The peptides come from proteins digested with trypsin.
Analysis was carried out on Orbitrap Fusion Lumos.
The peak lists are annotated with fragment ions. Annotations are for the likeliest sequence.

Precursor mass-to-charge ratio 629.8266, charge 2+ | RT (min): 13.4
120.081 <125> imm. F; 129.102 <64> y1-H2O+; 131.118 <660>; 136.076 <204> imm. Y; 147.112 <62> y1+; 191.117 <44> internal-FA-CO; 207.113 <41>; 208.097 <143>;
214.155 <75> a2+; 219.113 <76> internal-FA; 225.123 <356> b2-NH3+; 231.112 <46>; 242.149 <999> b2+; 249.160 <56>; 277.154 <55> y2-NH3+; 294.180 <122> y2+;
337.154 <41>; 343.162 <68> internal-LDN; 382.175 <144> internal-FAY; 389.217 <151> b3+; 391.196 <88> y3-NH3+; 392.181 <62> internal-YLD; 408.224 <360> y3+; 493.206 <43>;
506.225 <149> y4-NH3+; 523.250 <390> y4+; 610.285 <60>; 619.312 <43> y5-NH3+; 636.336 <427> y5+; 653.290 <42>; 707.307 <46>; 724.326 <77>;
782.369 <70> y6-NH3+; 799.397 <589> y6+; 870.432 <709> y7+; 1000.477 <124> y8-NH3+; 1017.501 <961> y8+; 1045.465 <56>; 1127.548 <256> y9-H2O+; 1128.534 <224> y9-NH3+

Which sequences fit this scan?
#1 LQFAYLDNFK (almost certain, 99%)